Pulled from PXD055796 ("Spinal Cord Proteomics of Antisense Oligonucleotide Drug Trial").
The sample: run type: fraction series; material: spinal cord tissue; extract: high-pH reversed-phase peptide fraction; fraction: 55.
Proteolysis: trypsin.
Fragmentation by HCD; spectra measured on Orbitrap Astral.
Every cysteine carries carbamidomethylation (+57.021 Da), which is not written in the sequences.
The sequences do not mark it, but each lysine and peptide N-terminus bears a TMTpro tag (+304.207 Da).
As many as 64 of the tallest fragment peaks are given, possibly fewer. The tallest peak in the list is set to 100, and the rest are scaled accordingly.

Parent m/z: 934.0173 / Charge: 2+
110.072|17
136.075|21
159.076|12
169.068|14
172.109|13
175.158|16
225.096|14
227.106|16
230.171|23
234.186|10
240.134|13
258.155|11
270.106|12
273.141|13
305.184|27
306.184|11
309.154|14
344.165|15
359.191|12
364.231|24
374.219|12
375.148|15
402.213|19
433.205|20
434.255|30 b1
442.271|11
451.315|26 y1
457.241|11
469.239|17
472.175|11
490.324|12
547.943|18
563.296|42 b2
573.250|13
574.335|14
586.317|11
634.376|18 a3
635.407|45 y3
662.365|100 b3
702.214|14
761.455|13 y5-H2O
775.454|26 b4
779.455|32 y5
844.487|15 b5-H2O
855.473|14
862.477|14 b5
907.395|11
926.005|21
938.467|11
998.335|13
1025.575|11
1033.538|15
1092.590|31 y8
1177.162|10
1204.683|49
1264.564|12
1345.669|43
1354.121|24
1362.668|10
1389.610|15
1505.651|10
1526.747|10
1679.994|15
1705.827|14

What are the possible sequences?
  EEVLSPEGSPSK: confident, 99%

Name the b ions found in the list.
b1, b2, b3, b4 and b5.

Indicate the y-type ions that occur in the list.
y1, y3, y5 and y8.